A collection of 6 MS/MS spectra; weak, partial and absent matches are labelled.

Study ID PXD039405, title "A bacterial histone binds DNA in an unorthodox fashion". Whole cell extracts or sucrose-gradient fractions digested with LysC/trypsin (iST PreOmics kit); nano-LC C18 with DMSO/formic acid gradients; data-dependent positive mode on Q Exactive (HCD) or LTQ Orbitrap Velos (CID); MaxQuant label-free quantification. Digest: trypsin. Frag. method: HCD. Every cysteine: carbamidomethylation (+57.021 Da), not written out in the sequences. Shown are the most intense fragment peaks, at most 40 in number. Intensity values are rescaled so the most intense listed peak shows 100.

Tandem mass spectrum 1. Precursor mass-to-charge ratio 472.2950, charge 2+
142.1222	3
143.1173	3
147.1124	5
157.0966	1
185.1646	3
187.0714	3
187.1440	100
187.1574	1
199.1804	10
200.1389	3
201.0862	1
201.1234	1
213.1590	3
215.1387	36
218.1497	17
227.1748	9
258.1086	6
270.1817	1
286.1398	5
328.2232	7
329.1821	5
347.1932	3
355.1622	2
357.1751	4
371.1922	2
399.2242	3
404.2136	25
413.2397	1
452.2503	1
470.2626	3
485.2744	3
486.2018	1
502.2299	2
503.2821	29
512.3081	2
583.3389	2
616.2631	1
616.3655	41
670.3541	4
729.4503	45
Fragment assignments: y1 +K at 147.1124, y2 +A at 218.1497, y3 +E at 347.1932, y4 +G at 404.2136, y5 +V at 503.2821, y6 +L at 616.3655, y7 +I at 729.4503, b2 +TL at 215.1387, b3 +I at 328.2232, y2-H2O at 200.1389, y2-NH3 at 201.1234, y3-H2O at 329.1821, y5-H2O at 485.2744, a2 at 187.1440, internal VG at 157.0966, internal LV-CO at 185.1646, internal GE at 187.0714, internal LI-CO at 199.1804, internal EA at 201.0862, internal LV at 213.1590, internal LI at 227.1748, internal GEA at 258.1086, internal LVG at 270.1817, internal VGE at 286.1398, internal VGEA at 357.1751, internal LVGE at 399.2242
Rank 1: TLILVGEAK, 0.99
Species: Bdellovibrio bacteriovorus

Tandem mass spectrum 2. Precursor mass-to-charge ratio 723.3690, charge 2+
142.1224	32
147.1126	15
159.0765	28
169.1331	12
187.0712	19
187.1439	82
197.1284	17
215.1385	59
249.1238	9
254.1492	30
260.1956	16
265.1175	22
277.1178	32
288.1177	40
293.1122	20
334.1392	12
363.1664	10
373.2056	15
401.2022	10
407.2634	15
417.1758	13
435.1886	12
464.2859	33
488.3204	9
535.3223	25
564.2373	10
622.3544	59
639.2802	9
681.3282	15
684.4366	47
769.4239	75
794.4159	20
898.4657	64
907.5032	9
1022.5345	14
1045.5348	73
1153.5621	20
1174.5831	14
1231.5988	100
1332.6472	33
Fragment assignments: y1 +K at 147.1126, y2 +I at 260.1956, y3 +F at 407.2634, y4 +G at 464.2859, y5 +A at 535.3223, y6 +S at 622.3544, y7 +F at 769.4239, y8 +E at 898.4657, y9 +F at 1045.5348, y10 +E at 1174.5831, y11 +G at 1231.5988, y12 +T at 1332.6472, b2 +IT at 215.1385, b4 +GE at 401.2022, b2-H2O at 197.1284, b3-H2O at 254.1492, a2 at 187.1439, a4 at 373.2056, internal TG at 159.0765, internal GE at 187.0712, internal EF-CO at 249.1238, internal EF at 277.1178, internal TGE at 288.1177, internal GEF at 334.1392, internal FSAG at 363.1664, internal TGEF at 435.1886
Rank 1: ITGEFEFSAGFIK, 0.99
Species: Bdellovibrio bacteriovorus
Likely also present: YEMDLLNYATGR (2+, m/z 723.34): b2 at 293.1122, y6 at 681.3282, y7 at 794.4159, y8 at 907.5032, y10 at 1153.5621

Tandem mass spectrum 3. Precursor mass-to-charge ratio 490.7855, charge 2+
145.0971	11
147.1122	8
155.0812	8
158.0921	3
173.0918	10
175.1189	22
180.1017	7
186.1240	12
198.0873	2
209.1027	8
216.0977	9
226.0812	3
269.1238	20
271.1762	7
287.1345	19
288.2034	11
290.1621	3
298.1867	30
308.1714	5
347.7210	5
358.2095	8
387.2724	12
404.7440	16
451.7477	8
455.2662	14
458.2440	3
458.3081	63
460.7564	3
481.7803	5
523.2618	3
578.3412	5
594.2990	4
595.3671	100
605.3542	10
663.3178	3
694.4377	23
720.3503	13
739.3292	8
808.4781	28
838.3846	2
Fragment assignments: y1 +R at 175.1189, y2 +L at 288.2034, y3 +V at 387.2724, y4 +A at 458.3081, y5 +H at 595.3671, y5++ at 298.1867, y6 +V at 694.4377, y6++ at 347.7210, y7 +N at 808.4781, y7++ at 404.7440, y8++ +T at 455.2662, b2 +AT at 173.0918, b3 +N at 287.1345, b5 +VH at 523.2618, b6 +A at 594.2990, y1-NH3 at 158.0921, y2-NH3 at 271.1762, y5-NH3 at 578.3412, b2-H2O at 155.0812, b3-H2O at 269.1238, a2 at 145.0971, precursor-H2O++ at 481.7803, internal TN-H2O at 198.0873, internal HA at 209.1027, internal TN at 216.0977, internal VHA at 308.1714
Rank 1: ATNVHAVLR, 0.99
Species: Bdellovibrio bacteriovorus

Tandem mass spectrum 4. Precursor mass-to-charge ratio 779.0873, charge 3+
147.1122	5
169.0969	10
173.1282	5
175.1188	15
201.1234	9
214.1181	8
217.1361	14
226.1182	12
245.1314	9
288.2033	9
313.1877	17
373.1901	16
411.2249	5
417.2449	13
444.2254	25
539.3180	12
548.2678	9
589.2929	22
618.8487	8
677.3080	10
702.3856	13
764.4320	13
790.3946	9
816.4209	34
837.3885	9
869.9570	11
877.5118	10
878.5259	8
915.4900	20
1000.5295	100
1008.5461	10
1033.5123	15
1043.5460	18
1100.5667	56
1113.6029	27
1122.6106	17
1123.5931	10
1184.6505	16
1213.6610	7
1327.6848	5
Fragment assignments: y1 +R at 175.1188, y2 +I at 288.2033, y3 +E at 417.2449, y5 +GD at 589.2929, y6 +I at 702.3856, y7 +N at 816.4209, y8 +V at 915.4900, y10 +GA at 1043.5460, y11 +G at 1100.5667, y12 +I at 1213.6610, y13 +N at 1327.6848, b5 at 539.3180, b7 +PQ at 764.4320, b8 +I at 877.5118, b9 +M at 1008.5461, internal PA at 169.0969, internal VN at 214.1181, internal IM-CO at 217.1361, internal PQ at 226.1182, internal IM at 245.1314, internal QIM at 373.1901, internal PALE at 411.2249
Rank 1: KPALEPQIMNIGGAVNIGDEIR, 0.99
Species: Bdellovibrio bacteriovorus

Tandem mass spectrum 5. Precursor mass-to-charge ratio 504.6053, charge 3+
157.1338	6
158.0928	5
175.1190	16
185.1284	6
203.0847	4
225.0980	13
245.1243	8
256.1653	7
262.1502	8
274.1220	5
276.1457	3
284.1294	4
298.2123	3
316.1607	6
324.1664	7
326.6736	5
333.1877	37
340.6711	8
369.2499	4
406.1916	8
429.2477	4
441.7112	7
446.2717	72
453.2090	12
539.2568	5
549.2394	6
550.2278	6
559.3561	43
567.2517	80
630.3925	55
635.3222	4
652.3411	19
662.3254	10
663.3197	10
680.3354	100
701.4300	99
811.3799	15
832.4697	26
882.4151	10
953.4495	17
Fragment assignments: y1 +R at 175.1190, y2 +S at 262.1502, y3 +A at 333.1877, y4 +L at 446.2717, y5 +I at 559.3561, y6 +A at 630.3925, y7 +A at 701.4300, y8 +M at 832.4697, b2 +HS at 225.0980, b3 +V at 324.1664, b4 +E at 453.2090, b5 +N at 567.2517, b5++ at 284.1294, b6 +I at 680.3354, b6++ at 340.6711, b7 +M at 811.3799, b7++ at 406.1916, b8 +A at 882.4151, b8++ at 441.7112, b9 +A at 953.4495, y1-NH3 at 158.0928, y2-NH3 at 245.1243, y3-NH3 at 316.1607, y4-NH3 at 429.2477, b5-H2O at 549.2394, b5-NH3 at 550.2278, b6-H2O at 662.3254, a5 at 539.2568, a6 at 652.3411, internal AI-CO at 157.1338, internal AI at 185.1284, internal MA at 203.0847, internal AAI at 256.1653, internal MAA at 274.1220, internal AIL at 298.2123, internal AAIL at 369.2499
Rank 1: HSVENIMAAILASR, 0.50; else HSVENLMAAILASR, 0.50

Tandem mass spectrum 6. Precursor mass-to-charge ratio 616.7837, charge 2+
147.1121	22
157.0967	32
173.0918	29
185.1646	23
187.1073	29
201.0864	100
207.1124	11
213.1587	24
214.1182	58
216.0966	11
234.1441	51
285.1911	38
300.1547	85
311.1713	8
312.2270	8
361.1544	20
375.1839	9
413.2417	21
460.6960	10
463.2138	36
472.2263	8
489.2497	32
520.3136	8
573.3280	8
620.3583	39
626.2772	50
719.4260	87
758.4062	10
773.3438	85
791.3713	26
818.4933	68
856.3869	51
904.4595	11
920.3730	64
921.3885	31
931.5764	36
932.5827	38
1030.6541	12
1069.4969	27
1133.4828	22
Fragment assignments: y1 +K at 147.1121, y2 +S at 234.1441, y4 +ND at 463.2138, y5 +Y at 626.2772, y6 +F at 773.3438, y7 +M[+15.9949] at 920.3730, y7++ at 460.6960, y10 +GGV at 1133.4828, b2 +VG at 157.0967, b3 +G at 214.1182, y7-CH4SO at 856.3869, y10-CH4SO at 1069.4969, internal GGVM[+15.9949] at 361.1544
Rank 1: VGGVM[+15.9949]FYNDSK, 0.99
Species: Bdellovibrio bacteriovorus